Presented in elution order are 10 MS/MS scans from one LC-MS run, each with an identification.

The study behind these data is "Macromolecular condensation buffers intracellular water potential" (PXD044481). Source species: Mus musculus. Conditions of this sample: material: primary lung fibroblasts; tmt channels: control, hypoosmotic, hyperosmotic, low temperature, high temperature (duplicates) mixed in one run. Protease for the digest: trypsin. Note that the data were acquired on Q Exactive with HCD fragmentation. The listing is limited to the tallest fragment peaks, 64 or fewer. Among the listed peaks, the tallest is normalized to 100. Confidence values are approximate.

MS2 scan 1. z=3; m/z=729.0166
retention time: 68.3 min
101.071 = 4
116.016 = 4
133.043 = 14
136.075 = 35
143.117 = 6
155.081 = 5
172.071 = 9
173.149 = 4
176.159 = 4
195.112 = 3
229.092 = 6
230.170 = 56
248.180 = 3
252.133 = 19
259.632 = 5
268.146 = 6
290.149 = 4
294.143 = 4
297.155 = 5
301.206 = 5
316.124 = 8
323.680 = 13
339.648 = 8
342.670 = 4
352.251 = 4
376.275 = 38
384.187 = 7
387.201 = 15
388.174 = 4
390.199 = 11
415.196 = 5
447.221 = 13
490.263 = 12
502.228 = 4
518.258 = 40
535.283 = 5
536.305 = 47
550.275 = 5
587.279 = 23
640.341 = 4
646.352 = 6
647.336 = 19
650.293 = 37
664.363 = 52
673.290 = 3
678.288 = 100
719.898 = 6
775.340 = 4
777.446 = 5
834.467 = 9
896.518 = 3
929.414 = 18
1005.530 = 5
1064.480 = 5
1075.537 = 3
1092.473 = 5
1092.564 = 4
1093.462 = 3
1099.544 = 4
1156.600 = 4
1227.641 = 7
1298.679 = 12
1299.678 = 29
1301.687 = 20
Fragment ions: 376.275 [y1+]; 536.305 [y2+]; 664.363 [y3+]; 777.446 [y4+]; 834.467 [y5+]; 1005.530 [y7+]; 1092.564 [y8+]; 390.199 [b1+]; 447.221 [b2+]; 518.258 [b3+]; 678.288 [b4+]; 775.340 [b5+]; 929.414 [b7+]; 1092.473 [b8+]; 646.352 [y3-H2O+]; 647.336 [y3-NH3+]; 1075.537 [y8-NH3+]; 490.263 [a3+]; 650.293 [a4+]; 1064.480 [a8+]; 155.081 [int. PG]; 172.071 [int. GN]; 195.112 [int. PP]; 229.092 [int. GNG]; 252.133 [int. PPG]; 316.124 [int. SGNG]; 415.196 [int. PPGY]; 502.228 [int. PPGYS]; 101.071 [imm Q]; 133.043 [imm C(cam)]; 136.075 [imm Y]; 230.170 [intact tag]
Possible identities: {"[TMT6plex]-C[Carbamidomethyl]GAC[Carbamidomethyl]PPGYSGNGIQC[Carbamidomethyl]K[TMT6plex] via the M+1 peak": "secure, 99%"}
Chemical formula: C85[13C]8H148N24[15N]2O28S3
Backbone bonds with an ion: 13 of 15
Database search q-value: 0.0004
Precursor neutral mass: 2184.028 Da (M+1 peak)

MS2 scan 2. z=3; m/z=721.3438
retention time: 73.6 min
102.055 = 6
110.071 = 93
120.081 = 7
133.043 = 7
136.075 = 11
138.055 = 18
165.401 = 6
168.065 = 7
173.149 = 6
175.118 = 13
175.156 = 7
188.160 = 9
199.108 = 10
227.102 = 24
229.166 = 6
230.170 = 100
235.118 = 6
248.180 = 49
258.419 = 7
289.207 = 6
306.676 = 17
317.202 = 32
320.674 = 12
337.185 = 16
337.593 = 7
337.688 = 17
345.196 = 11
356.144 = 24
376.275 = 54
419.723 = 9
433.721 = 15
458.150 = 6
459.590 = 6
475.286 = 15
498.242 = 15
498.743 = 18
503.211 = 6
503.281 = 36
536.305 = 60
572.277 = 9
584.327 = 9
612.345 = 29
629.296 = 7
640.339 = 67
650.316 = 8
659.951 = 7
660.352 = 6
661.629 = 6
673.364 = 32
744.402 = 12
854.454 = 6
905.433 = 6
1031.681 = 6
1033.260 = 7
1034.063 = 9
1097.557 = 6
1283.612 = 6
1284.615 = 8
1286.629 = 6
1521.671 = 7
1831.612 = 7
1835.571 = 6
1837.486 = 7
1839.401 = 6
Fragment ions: 376.275 [y1+]; 536.305 [y2+]; 673.364 [y3+]; 337.185 [y3++]; 744.402 [y4+]; 317.202 [b1+]; 503.281 [b2+]; 640.339 [b3+]; 320.674 [b3++]; 433.721 [b5++]; 498.242 [b6++]; 289.207 [a1+]; 475.286 [a2+]; 612.345 [a3+]; 199.108 [int. PE-CO]; 227.102 [int. PE]; 235.118 [int. HP]; 356.144 [int. PEE]; 503.211 [int. PEEF]; 102.055 [imm E]; 110.071 [imm H]; 120.081 [imm F]; 133.043 [imm C(cam)]; 230.170 [intact tag]; 337.688 [y3++ isotope]; 498.743 [b6++ isotope]
Possible identities: {"[TMT6plex]-SWHPEEFNC[Carbamidomethyl]AHC[Carbamidomethyl]K[TMT6plex] via the M+2 peak": "probable, 95%"}
Chemical formula: C89[13C]8H140N24[15N]2O26S2
Backbone bonds with an ion: 9 of 12
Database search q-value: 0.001
Precursor neutral mass: 2161.010 Da (M+2 peak)

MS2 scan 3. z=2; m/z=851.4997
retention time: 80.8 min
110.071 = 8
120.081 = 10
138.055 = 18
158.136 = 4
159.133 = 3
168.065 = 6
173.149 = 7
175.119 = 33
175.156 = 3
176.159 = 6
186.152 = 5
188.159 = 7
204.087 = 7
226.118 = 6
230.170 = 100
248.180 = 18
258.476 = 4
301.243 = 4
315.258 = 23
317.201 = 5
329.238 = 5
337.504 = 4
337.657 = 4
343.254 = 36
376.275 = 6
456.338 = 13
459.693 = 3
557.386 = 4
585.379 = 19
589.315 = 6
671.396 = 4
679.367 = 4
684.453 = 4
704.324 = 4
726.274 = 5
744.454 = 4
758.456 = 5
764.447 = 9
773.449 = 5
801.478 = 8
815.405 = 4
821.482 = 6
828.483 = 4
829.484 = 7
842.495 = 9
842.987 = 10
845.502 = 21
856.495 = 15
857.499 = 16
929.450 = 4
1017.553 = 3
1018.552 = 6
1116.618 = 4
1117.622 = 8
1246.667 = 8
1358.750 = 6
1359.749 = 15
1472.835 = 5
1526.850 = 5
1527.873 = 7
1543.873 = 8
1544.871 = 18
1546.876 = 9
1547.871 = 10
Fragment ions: 175.119 [y1+]; 744.454 [y4+]; 845.502 [y5+]; 1017.553 [y7+]; 1116.618 [y8+]; 1358.750 [y10+]; 343.254 [b1+]; 456.338 [b2+]; 585.379 [b3+]; 684.453 [b4+]; 856.495 [b6+]; 828.483 [y5-NH3+]; 315.258 [a1+]; 557.386 [a3+]; 671.396 [int. DTPK[TMT6plex]]; 230.170 [intact tag]; 829.484 [y5-NH3+ isotope]; 857.499 [b6+ isotope]; 1018.552 [y7+ isotope]; 1117.622 [y8+ isotope]; 1359.749 [y10+ isotope]
Possible identities: {"[TMT6plex]-IIEVGDTPK[TMT6plex]DR via the M+1 peak": "secure, 99%"}
Chemical formula: C69[13C]8H131N17[15N]2O23
Backbone bonds with an ion: 7 of 10
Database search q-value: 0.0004
Precursor neutral mass: 1700.985 Da (M+1 peak)

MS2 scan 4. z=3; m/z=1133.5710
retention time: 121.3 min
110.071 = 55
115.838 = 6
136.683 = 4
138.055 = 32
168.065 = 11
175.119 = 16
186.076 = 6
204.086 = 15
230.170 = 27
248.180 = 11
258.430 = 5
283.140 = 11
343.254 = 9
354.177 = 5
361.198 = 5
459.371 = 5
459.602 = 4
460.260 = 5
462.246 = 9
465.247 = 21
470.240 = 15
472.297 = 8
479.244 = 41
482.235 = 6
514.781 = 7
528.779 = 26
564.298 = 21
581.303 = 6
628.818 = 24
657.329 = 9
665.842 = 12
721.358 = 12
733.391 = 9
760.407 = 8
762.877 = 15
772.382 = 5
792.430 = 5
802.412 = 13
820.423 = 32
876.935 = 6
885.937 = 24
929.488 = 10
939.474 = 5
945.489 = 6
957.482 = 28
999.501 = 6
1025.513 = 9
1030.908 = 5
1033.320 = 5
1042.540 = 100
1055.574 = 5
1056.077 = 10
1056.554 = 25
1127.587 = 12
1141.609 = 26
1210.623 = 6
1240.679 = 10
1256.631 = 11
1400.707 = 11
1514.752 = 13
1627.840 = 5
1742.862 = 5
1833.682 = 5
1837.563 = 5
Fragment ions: 175.119 [y1+]; 361.198 [y2+]; 462.246 [y3+]; 760.407 [y6+]; 945.489 [y8+]; 1042.540 [y9+]; 1141.609 [y10+]; 1240.679 [y11+]; 1400.707 [y12+]; 1514.752 [y13+]; 1627.840 [y14+]; 1742.862 [y15+]; 343.254 [b1+]; 472.297 [b2+]; 733.391 [b5+]; 820.423 [b6+]; 957.482 [b7+]; 479.244 [b7++]; 1056.554 [b8+]; 528.779 [b8++]; 1127.587 [b9+]; 564.298 [b9++]; 1256.631 [b10+]; 628.818 [b10++]; 657.329 [b11++]; 721.358 [b12++]; 885.937 [b15++]; 999.501 [b17++]; 1025.513 [y9-NH3+]; 802.412 [b6-H2O+]; 939.474 [b7-H2O+]; 470.240 [b7-H2O++]; 762.877 [b13-H2O++]; 876.935 [b15-H2O++]; 792.430 [a6+]; 929.488 [a7+]; 283.140 [int. PGQ]; 354.177 [int. PGQA]; 482.235 [int. PGQAQ]; 581.303 [int. PGQAQV]; 110.071 [imm H]; 230.170 [intact tag]
Possible identities: {"[TMT6plex]-IESSSSHVAEGQTLDLNC[Carbamidomethyl]VVPGQAQVTWR via the M+1 peak": "secure, 99%"}
Chemical formula: C142[13C]4H234N41[15N]O49S
Backbone bonds with an ion: 22 of 28
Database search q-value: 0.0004
Precursor neutral mass: 3397.691 Da (M+1 peak)

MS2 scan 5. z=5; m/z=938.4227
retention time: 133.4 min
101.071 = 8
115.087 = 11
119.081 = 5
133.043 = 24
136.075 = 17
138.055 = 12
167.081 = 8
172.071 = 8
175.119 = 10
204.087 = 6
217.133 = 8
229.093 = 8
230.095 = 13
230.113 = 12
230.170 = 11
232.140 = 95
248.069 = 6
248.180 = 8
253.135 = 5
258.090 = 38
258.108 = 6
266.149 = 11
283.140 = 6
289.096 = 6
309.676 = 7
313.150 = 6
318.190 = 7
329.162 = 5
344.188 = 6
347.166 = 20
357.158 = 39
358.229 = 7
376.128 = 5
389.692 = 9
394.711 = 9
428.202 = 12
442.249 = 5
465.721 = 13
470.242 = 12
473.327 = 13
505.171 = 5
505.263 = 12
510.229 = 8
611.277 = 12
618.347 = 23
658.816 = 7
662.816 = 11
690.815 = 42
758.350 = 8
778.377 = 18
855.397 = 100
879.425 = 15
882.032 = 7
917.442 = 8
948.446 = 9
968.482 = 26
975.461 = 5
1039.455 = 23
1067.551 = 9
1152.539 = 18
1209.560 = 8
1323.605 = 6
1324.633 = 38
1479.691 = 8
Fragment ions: 175.119 [y1+]; 232.140 [y2+]; 347.166 [y3+]; 510.229 [y4+]; 611.277 [y5+]; 758.350 [y6+]; 855.397 [y7+]; 428.202 [y7++]; 968.482 [y8+]; 1067.551 [y9+]; 1324.633 [y11+]; 662.816 [y11++]; 358.229 [b1+]; 505.263 [b2+]; 618.347 [b3+]; 778.377 [b4+]; 879.425 [b5+]; 1039.455 [b6+]; 1152.539 [b7+]; 1209.560 [b8+]; 1323.605 [b9+]; 1479.691 [b11+]; 975.461 [b6-CH4SO+]; 172.071 [int. GN]; 229.093 [int. GNG]; 230.095 [int. PC[Carbamidomethyl]-CO]; 230.113 [int. TQ]; 248.069 [int. SC[Carbamidomethyl]]; 258.090 [int. PC[Carbamidomethyl]]; 258.108 [int. QE]; 289.096 [int. C[Carbamidomethyl]Q]; 357.158 [int. PC[Carbamidomethyl]V]; 376.128 [int. SC[Carbamidomethyl]Q]; 470.242 [int. PC[Carbamidomethyl]VL]; 505.171 [int. SC[Carbamidomethyl]QE]; 101.071 [imm Q]; 133.043 [imm C(cam)]; 136.075 [imm Y]; 230.170 [intact tag]
Possible identities: {"[TMT6plex]-QM[Oxidation]LC[Carbamidomethyl]TC[Carbamidomethyl]LGNGVSC[Carbamidomethyl]QETAVTQTYGGNSNGEPC[Carbamidomethyl]VLPFTYN[Deamidated]GR via the M+1 peak": "probable, 90%"}
Chemical formula: C191[13C]4H305N54[15N]O69S5
Backbone bonds with an ion: 20 of 39
Precursor neutral mass: 4687.077 Da (M+1 peak)

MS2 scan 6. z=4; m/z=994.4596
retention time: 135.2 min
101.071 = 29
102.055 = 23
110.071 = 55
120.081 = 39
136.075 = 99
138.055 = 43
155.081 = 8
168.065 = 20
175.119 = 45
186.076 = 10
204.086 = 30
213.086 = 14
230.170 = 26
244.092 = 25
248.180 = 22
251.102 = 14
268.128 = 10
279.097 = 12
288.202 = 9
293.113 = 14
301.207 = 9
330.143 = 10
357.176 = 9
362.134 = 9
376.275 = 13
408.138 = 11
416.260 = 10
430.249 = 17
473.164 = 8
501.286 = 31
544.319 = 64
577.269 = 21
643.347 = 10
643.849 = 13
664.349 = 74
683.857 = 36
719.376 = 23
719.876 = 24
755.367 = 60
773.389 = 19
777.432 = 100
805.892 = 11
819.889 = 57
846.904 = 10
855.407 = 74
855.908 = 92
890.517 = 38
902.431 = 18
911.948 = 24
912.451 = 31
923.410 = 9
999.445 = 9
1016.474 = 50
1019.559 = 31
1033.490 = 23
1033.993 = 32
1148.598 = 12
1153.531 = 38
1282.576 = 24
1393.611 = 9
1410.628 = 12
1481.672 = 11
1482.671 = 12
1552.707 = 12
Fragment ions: 175.119 [y1+]; 288.202 [y2+]; 416.260 [y3+]; 544.319 [y4+]; 773.389 [y6+]; 902.431 [y7+]; 1016.474 [y8+]; 1153.531 [y9+]; 577.269 [y9++]; 1282.576 [y10+]; 1410.628 [y11+]; 1481.672 [y12+]; 1552.707 [y13+]; 301.207 [b1+]; 430.249 [b2+]; 501.286 [b3+]; 664.349 [b4+]; 777.432 [b5+]; 890.517 [b6+]; 1019.559 [b7+]; 1148.598 [b8+]; 999.445 [y8-NH3+]; 1393.611 [y11-NH3+]; 244.092 [int. QD]; 251.102 [int. YD-CO]; 279.097 [int. YD]; 293.113 [int. YE]; 357.176 [int. IQD]; 408.138 [int. YDE]; 473.164 [int. NEND]; 101.071 [imm Q]; 102.055 [imm E]; 110.071 [imm H]; 136.075 [imm Y]; 230.170 [intact tag]; 1482.671 [y12+ isotope]
Possible identities: {"[TMT6plex]-AEAYLIEEM[Oxidation]YDEAIQDYEAAQEHNENDQQIR via the M+1 peak": "probable, 90%"}
Chemical formula: C166[13C]4H254N43[15N]O64S
Backbone bonds with an ion: 20 of 30
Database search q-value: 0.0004
Precursor neutral mass: 3973.809 Da (M+1 peak)

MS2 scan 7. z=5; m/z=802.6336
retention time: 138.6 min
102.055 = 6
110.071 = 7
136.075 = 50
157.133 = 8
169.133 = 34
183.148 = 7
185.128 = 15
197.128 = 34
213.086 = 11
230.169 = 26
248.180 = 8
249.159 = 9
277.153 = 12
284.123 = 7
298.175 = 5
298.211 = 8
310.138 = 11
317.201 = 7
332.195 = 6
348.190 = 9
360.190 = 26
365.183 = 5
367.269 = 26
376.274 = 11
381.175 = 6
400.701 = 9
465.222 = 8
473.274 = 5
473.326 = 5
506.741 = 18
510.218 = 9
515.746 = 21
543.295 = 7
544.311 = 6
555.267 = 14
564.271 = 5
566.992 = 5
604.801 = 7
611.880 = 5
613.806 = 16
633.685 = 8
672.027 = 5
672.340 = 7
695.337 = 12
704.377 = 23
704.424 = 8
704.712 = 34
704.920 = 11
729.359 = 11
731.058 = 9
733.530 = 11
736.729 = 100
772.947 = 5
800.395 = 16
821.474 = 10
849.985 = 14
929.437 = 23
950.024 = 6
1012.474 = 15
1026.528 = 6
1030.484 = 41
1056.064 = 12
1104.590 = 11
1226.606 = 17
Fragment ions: 376.274 [y1+]; 733.530 [y2+]; 367.269 [y2++]; 611.880 [y6++]; 704.424 [y8++]; 772.947 [y9++]; 821.474 [y10++]; 849.985 [y11++]; 566.992 [y11+++]; 950.024 [y13++]; 633.685 [y13+++]; 672.027 [y14+++]; 1056.064 [y15++]; 704.377 [y15+++]; 1104.590 [y16++]; 736.729 [y16+++]; 317.201 [b1+]; 543.295 [b3+]; 672.340 [b4+]; 729.359 [b5+]; 800.395 [b6+]; 929.437 [b7+]; 1030.484 [b8+]; 1226.606 [b10+]; 1012.474 [b8-H2O+]; 157.133 [int. LA-CO]; 169.133 [int. PV-CO]; 185.128 [int. LA]; 197.128 [int. PV]; 213.086 [int. PD]; 249.159 [int. YL-CO]; 277.153 [int. YL]; 284.123 [int. PDA]; 298.175 [int. TPV]; 298.211 [int. LAL]; 310.138 [int. PPD]; 348.190 [int. YLA]; 360.190 [int. PVY]; 381.175 [int. PPDA]; 473.274 [int. PVYL]; 510.218 [int. PPDAE]; 544.311 [int. PVYLA]; 102.055 [imm E]; 110.071 [imm H]; 136.075 [imm Y]; 230.169 [intact tag]; 704.712 [y15+++ isotope]; 704.920 [y8++ isotope]
Possible identities: {"[TMT6plex]-SPEEGAETPVYLALLPPDAEGPHGQFVQDK[TMT6plex]K[TMT6plex] via the M+2 peak": "secure, 99%"}
Chemical formula: C173[13C]12H287N40[15N]3O55
Backbone bonds with an ion: 19 of 30
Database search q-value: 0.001
Precursor neutral mass: 4008.132 Da (M+2 peak)

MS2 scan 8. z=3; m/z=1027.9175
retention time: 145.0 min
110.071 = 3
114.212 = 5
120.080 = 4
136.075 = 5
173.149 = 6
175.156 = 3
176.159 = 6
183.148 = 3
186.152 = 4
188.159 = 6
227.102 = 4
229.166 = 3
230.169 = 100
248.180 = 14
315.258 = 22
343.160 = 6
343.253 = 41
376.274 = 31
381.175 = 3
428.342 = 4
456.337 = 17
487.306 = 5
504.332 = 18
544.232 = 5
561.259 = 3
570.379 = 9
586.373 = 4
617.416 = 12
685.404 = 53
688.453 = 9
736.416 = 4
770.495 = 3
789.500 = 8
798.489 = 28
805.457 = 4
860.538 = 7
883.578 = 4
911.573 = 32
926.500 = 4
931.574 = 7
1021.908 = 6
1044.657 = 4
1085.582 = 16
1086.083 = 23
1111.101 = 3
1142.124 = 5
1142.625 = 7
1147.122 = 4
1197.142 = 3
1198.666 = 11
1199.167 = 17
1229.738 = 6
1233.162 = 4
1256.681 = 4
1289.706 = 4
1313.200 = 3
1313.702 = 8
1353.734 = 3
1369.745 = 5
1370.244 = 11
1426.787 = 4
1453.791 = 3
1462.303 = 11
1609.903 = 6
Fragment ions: 376.274 [y1+]; 504.332 [y2+]; 617.416 [y3+]; 688.453 [y4+]; 789.500 [y5+]; 860.538 [y6+]; 931.574 [y7+]; 1044.657 [y8+]; 1229.738 [y10+]; 1609.903 [y14+]; 805.457 [y14++]; 1085.582 [y18++]; 1142.124 [y19++]; 1198.666 [y20++]; 1313.200 [y22++]; 1369.745 [y23++]; 343.253 [b1+]; 456.337 [b2+]; 570.379 [b3+]; 685.404 [b4+]; 798.489 [b5+]; 911.573 [b6+]; 736.416 [b10++]; 926.500 [b14++]; 1111.101 [b18++]; 1197.142 [b20++]; 487.306 [y2-NH3+]; 315.258 [a1+]; 428.342 [a2+]; 770.495 [a5+]; 883.578 [a6+]; 1021.908 [precursor-NH3+++]; 227.102 [int. PE]; 343.160 [int. LND]; 381.175 [int. PGPE]; 561.259 [int. PFC[Carbamidomethyl]R]; 120.080 [imm F]; 230.169 [intact tag]; 1086.083 [y18++ isotope]; 1142.625 [y19++ isotope]; 1199.167 [y20++ isotope]; 1313.702 [y22++ isotope]; 1370.244 [y23++ isotope]
Possible identities: {"[TMT6plex]-LLNDLLPFC[Carbamidomethyl]RPGPEGQLAATALQK[TMT6plex] via the M+1 peak": "secure, 99%"}
Chemical formula: C133[13C]8H232N34[15N]2O38S
Backbone bonds with an ion: 16 of 23
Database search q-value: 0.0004
Precursor neutral mass: 3080.731 Da (M+1 peak)

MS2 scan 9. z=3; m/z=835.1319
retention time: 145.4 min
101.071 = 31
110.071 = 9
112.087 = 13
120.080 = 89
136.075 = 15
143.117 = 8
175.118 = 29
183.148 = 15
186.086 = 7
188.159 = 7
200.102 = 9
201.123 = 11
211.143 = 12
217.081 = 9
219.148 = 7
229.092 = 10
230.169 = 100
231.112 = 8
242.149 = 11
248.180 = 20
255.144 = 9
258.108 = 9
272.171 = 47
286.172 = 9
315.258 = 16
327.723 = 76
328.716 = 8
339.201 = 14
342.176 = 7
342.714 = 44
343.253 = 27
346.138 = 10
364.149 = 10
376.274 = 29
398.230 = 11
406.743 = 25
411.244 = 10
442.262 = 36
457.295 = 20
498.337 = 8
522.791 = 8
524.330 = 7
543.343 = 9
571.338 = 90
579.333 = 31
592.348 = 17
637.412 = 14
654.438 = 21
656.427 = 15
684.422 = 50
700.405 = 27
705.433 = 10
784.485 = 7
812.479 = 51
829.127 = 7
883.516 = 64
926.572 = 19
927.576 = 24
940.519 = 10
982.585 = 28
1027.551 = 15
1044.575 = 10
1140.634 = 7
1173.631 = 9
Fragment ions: 175.118 [y1+]; 272.171 [y2+]; 654.438 [y5+]; 327.723 [y5++]; 1044.575 [y9+]; 522.791 [y9++]; 579.333 [y10++]; 343.253 [b1+]; 457.295 [b2+]; 571.338 [b3+]; 684.422 [b4+]; 812.479 [b5+]; 883.516 [b6+]; 982.585 [b7+]; 255.144 [y2-NH3+]; 411.244 [y3-NH3+]; 524.330 [y4-NH3+]; 637.412 [y5-NH3+]; 940.519 [y8-NH3+]; 1027.551 [y9-NH3+]; 1140.634 [y10-NH3+]; 315.258 [a1+]; 543.343 [a3+]; 656.427 [a4+]; 784.485 [a5+]; 829.127 [precursor-NH3+++]; 200.102 [int. QA]; 201.123 [int. LS]; 217.081 [int. TD]; 229.092 [int. NN]; 242.149 [int. LQ]; 342.176 [int. NNL]; 346.138 [int. FTD-H2O]; 364.149 [int. FTD]; 101.071 [imm Q]; 112.087 [imm R-NH3]; 120.080 [imm F]; 230.169 [intact tag]
Possible identities: {"[TMT6plex]-LNNLQAVFTDLSSTDLIRPR via the M+1 peak": "secure, 99%"}
Chemical formula: C107[13C]4H185N30[15N]O34
Backbone bonds with an ion: 12 of 19
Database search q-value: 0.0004
Precursor neutral mass: 2502.374 Da (M+1 peak)

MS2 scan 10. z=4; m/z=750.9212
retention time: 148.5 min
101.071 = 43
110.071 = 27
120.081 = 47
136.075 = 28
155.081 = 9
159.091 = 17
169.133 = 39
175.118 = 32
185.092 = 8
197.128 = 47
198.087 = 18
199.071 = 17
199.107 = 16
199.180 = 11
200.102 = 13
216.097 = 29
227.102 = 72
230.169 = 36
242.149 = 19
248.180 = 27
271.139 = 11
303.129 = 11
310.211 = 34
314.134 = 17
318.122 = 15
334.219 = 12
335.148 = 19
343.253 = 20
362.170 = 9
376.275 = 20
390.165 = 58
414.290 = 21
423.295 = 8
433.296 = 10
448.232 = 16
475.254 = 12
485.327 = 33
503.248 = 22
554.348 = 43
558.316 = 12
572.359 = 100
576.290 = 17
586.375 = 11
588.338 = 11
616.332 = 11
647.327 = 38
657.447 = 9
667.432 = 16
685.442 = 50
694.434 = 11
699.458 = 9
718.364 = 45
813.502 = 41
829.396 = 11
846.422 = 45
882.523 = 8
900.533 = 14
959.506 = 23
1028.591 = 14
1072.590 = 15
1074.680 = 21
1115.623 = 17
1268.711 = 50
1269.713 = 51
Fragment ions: 175.118 [y1+]; 335.148 [y2+]; 448.232 [y3+]; 576.290 [y4+]; 647.327 [y5+]; 718.364 [y6+]; 846.422 [y7+]; 959.506 [y8+]; 1072.590 [y9+]; 1268.711 [y11+]; 343.253 [b1+]; 414.290 [b2+]; 485.327 [b3+]; 572.359 [b4+]; 685.442 [b5+]; 813.502 [b6+]; 900.533 [b7+]; 1028.591 [b8+]; 1115.623 [b9+]; 318.122 [y2-NH3+]; 829.396 [y7-NH3+]; 554.348 [b4-H2O+]; 667.432 [b5-H2O+]; 882.523 [b7-H2O+]; 657.447 [a5+]; 169.133 [int. PV-CO]; 185.092 [int. SP]; 197.128 [int. PV]; 198.087 [int. QS-H2O]; 199.107 [int. PE-CO]; 200.102 [int. QA]; 216.097 [int. QS]; 227.102 [int. PE]; 242.149 [int. LQ]; 271.139 [int. QAA]; 303.129 [int. SQS]; 310.211 [int. LPV]; 314.134 [int. SPE]; 390.165 [int. PEY]; 423.295 [int. LLPV]; 503.248 [int. PEYL]; 616.332 [int. PEYLL]; 101.071 [imm Q]; 136.075 [imm Y]; 230.169 [intact tag]; 1269.713 [y11+ isotope]
Possible identities: {"[TMT6plex]-IAASLQSQSPEYLLPVLIQAAQLC[Carbamidomethyl]R via the M+2 peak": "secure, 99%"}
Chemical formula: C131[13C]4H225N34[15N]O39S
Backbone bonds with an ion: 19 of 24
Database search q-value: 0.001
Precursor neutral mass: 2999.656 Da (M+2 peak)